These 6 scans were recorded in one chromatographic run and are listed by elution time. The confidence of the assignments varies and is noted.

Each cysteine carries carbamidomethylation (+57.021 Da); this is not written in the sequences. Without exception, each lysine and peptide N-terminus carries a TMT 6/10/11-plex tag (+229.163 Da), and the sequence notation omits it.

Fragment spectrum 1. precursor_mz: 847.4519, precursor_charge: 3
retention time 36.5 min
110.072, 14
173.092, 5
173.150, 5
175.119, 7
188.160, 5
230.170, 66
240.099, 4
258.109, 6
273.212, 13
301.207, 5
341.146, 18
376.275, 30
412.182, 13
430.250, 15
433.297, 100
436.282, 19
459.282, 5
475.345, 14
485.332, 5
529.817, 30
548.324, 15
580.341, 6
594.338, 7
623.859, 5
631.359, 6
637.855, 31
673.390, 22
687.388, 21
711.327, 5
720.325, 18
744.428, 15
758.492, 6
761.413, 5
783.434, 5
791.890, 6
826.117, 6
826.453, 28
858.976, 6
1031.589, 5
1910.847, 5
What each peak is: cleaved tag at 230.170, a1 at 273.212, b1 at 301.207, y1 at 376.275, b2 at 430.250, y2 at 433.297, b6 2+ at 529.817, y3 at 548.324, b7 2+ at 594.338, y4-CH4SO at 631.359, b8 2+ at 637.855, b9 2+ at 687.388, p-CH4SO 3+ at 826.117, b12 2+ at 858.976
Shortlist:
1. AEVGKDESVITEEM(ox)N(deam)GK - highly likely, 90%

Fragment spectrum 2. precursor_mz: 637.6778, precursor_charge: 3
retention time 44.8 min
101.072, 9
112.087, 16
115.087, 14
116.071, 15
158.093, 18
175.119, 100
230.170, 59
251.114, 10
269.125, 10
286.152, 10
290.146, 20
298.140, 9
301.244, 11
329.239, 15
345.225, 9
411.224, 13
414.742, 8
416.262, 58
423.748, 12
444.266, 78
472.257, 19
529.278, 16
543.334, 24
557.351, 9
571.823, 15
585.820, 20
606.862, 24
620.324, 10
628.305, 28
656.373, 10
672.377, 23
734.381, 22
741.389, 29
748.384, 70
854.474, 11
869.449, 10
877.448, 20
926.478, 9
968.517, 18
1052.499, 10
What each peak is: Q immonium at 101.072, R-NH3 immonium at 112.087, y1-NH3 at 158.093, y1 at 175.119, cleaved tag at 230.170, y2-NH3 at 286.152, a1 at 301.244, b1 at 329.239, b5 2+ at 414.742, y3 at 416.262, b2 at 444.266, b6 2+ at 472.257, b7 2+ at 529.278, b3 at 543.334, b8 2+ at 585.820, y10 2+ at 620.324, y5 at 628.305, b4 at 672.377, y12 2+ at 734.381, y6 at 741.389, b11 2+ at 748.384, y7 at 854.474, b6-NH3 at 926.478, y8 at 968.517
Shortlist:
1. VDVERDNLID(-h2o)DLQR - about even, 45%
2. VDVERDNLIDD(-h2o)LQR - about even, 45%
Too few site-determining ions to place the modification firmly.

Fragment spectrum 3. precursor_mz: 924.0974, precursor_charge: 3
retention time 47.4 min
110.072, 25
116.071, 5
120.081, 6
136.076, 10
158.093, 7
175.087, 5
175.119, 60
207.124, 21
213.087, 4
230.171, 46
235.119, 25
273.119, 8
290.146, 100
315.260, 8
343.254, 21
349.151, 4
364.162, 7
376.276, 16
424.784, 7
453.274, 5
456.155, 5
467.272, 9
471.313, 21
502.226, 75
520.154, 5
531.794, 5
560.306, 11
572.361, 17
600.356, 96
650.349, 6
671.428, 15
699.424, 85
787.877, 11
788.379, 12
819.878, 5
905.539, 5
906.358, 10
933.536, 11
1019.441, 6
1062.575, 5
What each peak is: H immonium at 110.072, y1-NH3 at 158.093, y1 at 175.119, PH-CO internal at 207.124, DP internal at 213.087, cleaved tag at 230.171, PH internal at 235.119, y2-NH3 at 273.119, y2 at 290.146, a1 at 315.260, b1 at 343.254, PHE internal at 364.162, b6 2+ at 467.272, b2 at 471.313, y4 at 502.226, PM(ox)CD internal at 520.154, b7 2+ at 531.794, b8 2+ at 560.306, a3 at 572.361, b3 at 600.356, a4 at 671.428, b4 at 699.424, b12 2+ at 819.878, a6 at 905.539, y7 at 906.358, b6 at 933.536, y8 at 1019.441, b7 at 1062.575
Shortlist:
1. LQEVPHEGPM(ox)CDLLW(ox)SDPDDR - more likely than not, 65%
2. LQEVPHEGP(ox)MCDLLW(ox)SDPDDR - less likely, 5%
Too few site-determining ions to place the modification firmly.

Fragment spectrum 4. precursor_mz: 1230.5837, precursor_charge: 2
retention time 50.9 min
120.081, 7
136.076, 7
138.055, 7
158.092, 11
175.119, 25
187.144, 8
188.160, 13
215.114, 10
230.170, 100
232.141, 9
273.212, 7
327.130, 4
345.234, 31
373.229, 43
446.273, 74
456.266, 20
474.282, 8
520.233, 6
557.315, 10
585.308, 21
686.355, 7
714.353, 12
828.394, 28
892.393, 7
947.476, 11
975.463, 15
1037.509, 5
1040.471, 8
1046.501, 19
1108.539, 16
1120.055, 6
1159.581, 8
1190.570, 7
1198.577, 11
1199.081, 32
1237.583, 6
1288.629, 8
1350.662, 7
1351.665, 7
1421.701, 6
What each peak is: F immonium at 120.081, Y immonium at 136.076, y1-NH3 at 158.092, y1 at 175.119, y2-NH3 at 215.114, cleaved tag at 230.170, y2 at 232.141, a1 at 345.234, b1 at 373.229, y4 at 446.273, b2-CH4SO at 456.266, b3-CH4SO at 585.308, b4-CH4SO at 714.353, b5-CH4SO at 828.394, b5 at 892.393, b6-CH4SO at 975.463, y9 at 1037.509, b7-CH4SO at 1046.501, y10 at 1108.539, b8-CH4SO at 1159.581, p-CH4SO 2+ at 1198.577, y11 at 1237.583, b9-CH4SO at 1288.629, y12 at 1350.662, y12 isotope at 1351.665, y13 at 1421.701
Shortlist:
1. E(me)M(ox)EENFALEAANYQDTIGR - highly likely, 85%

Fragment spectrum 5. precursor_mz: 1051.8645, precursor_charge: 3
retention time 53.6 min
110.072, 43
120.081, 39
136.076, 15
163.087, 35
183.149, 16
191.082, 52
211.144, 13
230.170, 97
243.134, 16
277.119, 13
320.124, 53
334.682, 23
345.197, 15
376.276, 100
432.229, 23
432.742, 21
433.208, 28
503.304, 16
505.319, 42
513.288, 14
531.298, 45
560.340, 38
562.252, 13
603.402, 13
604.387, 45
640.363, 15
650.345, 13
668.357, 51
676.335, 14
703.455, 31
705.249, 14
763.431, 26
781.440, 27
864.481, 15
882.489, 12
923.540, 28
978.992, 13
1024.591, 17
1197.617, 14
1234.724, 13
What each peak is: none made
Shortlist: unidentified

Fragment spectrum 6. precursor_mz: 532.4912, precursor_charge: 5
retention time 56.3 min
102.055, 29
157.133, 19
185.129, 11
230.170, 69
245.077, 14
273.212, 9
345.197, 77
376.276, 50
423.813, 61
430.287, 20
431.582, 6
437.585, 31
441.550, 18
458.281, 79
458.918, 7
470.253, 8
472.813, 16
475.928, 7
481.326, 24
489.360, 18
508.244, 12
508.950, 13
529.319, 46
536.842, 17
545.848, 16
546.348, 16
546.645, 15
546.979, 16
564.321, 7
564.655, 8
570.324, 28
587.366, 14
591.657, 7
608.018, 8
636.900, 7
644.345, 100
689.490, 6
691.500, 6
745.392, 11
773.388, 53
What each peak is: E immonium at 102.055, LA-CO internal at 157.133, LA internal at 185.129, cleaved tag at 230.170, DE internal at 245.077, b1 at 345.197, y1 at 376.276, y3 2+ at 423.813, a2 at 430.287, b2 at 458.281, y4-NH3 2+ at 472.813, y4 2+ at 481.326, y2 at 489.360, b3 at 529.319, y5-H2O 2+ at 536.842, y5 2+ at 545.848, y5 2+ isotope at 546.348, y11 3+ at 591.657, b4 at 644.345, y8 2+ at 745.392, b5 at 773.388
Shortlist:
1. DLADELALVDVM(ox)EDKLK with a calcium ion in place of two protons (+37.947 Da); the site is not settled - highly likely, 90%

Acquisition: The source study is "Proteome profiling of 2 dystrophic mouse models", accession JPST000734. Taxon: Mus musculus. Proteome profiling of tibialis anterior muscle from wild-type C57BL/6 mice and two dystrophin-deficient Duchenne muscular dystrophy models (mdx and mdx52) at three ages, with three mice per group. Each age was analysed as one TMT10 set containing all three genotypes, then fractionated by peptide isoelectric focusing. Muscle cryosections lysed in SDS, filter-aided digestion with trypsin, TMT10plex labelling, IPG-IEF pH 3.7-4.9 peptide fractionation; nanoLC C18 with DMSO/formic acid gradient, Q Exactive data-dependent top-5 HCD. Digestion enzyme: trypsin. The fragmentation method was HCD, and the measurements were made on Q Exactive.